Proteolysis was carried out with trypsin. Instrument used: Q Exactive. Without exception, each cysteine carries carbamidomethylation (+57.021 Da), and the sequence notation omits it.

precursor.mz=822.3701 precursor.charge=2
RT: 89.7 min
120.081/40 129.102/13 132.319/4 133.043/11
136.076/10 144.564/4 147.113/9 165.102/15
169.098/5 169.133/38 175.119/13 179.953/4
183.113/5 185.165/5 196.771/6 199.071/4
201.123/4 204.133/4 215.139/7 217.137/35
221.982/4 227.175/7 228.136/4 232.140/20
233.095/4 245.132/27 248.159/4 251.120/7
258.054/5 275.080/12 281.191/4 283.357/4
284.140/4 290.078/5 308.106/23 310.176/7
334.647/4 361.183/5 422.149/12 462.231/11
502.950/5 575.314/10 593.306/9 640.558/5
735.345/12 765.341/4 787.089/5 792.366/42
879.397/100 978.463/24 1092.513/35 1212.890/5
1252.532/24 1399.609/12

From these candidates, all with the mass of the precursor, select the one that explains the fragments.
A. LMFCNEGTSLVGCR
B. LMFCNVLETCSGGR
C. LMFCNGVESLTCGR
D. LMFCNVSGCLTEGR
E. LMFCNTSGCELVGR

D
Ion types: b and y; matched: 6 for A, 9 for B, 7 for C, 14 for D and 7 for E.

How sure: 0.99
What each peak is:
120.081  Imm-F
133.043  Imm-C(cam)
175.119  y1
215.139  int(LT)
217.137  a2
232.140  y2
245.132  b2
275.080  int(CN)
308.106  int(FC)
361.183  y3
422.149  int(FCN)
462.231  y4
575.314  y5
735.345  y6
765.341  b6
792.366  y7
879.397  y8
978.463  y9
1092.513  y10
1252.532  y11
1399.609  y12